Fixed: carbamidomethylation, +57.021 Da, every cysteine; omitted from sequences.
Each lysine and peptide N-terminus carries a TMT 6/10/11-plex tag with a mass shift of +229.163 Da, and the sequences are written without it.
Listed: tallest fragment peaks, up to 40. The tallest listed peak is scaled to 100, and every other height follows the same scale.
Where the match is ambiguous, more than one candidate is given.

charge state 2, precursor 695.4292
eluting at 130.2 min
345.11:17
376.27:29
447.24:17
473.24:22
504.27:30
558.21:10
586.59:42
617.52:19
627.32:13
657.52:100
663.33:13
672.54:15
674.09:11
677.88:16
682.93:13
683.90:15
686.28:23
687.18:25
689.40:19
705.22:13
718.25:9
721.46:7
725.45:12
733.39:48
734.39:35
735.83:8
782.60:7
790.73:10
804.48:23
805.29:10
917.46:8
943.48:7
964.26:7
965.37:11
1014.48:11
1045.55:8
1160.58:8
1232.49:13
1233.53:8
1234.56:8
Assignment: DQLFPLAK
Estimated probability: 99%
Next best: none in contention
Molecular formula: C60[13C]8H110N12[15N]2O16; Error: +0.4 ppm; Bond coverage: 6 of 7; Observed mass: 1388.844 Da; Residues the ladder does not order: P5-L6
Interpreted peaks: {"b1": 345.11, "y1": 376.27, "y2": 447.24, "b2": 473.24, "a3": 558.21, "b3": 586.59, "y4": 657.52, "p-H2O 2+": 686.28, "b4": 733.39, "y5": 804.48, "y5 iso1": 805.29, "y6": 917.46, "b6": 943.48, "b7": 1014.48, "y7": 1045.55}

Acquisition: Species listed for the study: Homo sapiens and Mus musculus. Sample details: material: hippocampus; tmt channels: Ubqln2 knockout and wild type littermates mixed; method: TMT10-plex SPS-MS3, Orbitrap Fusion; fraction: 3. The protease here was trypsin. Peptides were fragmented with CID. Fragments were measured at unit resolution, so match them within 0.5 m/z.